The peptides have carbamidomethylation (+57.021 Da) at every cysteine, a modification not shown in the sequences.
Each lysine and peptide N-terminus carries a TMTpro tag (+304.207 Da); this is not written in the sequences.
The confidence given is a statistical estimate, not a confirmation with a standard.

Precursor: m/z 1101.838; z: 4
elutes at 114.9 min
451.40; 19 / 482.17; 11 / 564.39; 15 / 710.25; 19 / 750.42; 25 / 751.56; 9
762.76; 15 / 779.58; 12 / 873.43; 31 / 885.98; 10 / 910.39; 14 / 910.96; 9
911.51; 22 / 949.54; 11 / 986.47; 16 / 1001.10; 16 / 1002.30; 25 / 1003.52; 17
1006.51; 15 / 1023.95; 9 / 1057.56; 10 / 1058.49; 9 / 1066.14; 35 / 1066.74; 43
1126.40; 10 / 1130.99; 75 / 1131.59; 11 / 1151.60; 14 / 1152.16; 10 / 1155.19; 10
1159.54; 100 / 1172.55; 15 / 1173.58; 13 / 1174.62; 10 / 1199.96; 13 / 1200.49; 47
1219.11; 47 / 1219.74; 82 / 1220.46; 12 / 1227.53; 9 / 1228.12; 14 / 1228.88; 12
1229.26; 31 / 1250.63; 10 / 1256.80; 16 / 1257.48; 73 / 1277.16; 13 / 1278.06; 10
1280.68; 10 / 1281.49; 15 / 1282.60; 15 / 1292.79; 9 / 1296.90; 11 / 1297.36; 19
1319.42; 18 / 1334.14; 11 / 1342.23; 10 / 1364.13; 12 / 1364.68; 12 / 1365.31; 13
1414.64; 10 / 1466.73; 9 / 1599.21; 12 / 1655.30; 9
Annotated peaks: 451.40 y1 +K | 564.39 y2 +L | 750.42 y4 +GE | 949.54 y6 +QA | 1280.68 y9 +ALF | 1172.55 b8 | 779.58 b11++ +NRD | 1228.12 b20++ | 1277.16 b21++ +V | 1655.30 b28++ | 1066.74 y17-H2O++ | 751.56 y4 M+1 | 1173.58 b8 M+1
Sequence: MLVVLLQANRDPDAGIDEAQVEQDAQALFQAGELK
Assignment confidence: 90%
Formula: C180[13C]14H317N47[15N]4O62S; Backbone bonds with an ion: 10 of 34; Protein match: Annexin A5 (ANXA5, P08758); Neutral mass: 4403.323 Da; Order taken from the database: M1-A8, N9-D11, P12-Q20, E22-Q26, A27-L28, Q30-A31, G32-E33

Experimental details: Species of origin: Homo sapiens. Conditions of this sample: material: cultured cells; mixed conditions: mesothelioma patient-derived cell lines 7T, 8T, 13T and healthy primary control cells. Proteins were digested with trypsin. The instrument in this experiment was Orbitrap Fusion Lumos; ions were fragmented by CID. Expect fragment mass errors of up to 0.5 m/z.